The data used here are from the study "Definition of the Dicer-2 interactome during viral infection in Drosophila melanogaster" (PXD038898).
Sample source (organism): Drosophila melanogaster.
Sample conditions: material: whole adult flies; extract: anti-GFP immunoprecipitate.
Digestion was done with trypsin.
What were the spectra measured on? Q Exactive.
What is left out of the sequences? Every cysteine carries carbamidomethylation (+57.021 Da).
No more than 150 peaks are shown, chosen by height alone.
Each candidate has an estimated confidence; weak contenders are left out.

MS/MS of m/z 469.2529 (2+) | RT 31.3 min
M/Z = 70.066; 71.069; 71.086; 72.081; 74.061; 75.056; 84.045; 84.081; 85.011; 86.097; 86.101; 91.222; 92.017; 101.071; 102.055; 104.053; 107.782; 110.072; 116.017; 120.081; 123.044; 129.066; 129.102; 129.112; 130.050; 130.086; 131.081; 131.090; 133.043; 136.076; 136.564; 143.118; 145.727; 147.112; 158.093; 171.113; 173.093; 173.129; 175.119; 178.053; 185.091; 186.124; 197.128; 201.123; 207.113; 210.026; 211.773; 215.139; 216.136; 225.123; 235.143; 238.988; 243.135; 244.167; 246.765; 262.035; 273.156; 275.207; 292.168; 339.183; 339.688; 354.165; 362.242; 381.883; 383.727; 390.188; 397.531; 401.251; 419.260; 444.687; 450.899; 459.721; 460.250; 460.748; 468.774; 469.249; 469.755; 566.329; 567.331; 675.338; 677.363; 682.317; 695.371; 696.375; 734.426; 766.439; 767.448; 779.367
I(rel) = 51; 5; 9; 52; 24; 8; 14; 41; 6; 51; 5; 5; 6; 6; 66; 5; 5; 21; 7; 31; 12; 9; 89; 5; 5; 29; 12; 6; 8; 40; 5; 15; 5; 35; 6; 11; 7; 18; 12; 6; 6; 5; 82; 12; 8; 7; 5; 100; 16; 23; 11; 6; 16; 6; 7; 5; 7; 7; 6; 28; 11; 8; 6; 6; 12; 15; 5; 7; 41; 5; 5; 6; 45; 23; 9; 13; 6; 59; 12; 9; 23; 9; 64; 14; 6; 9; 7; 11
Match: EIEFGSKK (99%)
Elemental formula: C42H68N10O14
Calculated monoisotopic mass: 936.4916 Da
Intensity explained: 56%
Bonds covered: 6 of 7
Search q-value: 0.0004
Observed mass: 936.491 Da
Residues the ladder does not order: E1-I2
Labelled peaks: 147.112 y1; 275.207 y2; 362.242 y3; 419.260 y4; 566.329 y5; 695.371 y6; 243.135 b2; 129.102 y1-H2O; 130.086 y1-NH3; 401.251 y4-H2O; 677.363 y6-H2O; 339.183 y6-H2O^2; 225.123 b2-H2O; 354.165 b3-H2O; 102.055 a1; 215.139 a2; 460.250 precursor-H2O^2; 216.136 internal SK; 273.156 internal GSK; 84.045 imm E-H2O; 84.081 imm K-NH3; 86.097 imm L/I; 120.081 imm F; 131.090 y1-NH3 iso1; 339.688 y6-H2O^2 iso1; 460.748 precursor-H2O^2 iso1; 567.331 y5 iso1; 696.375 y6 iso1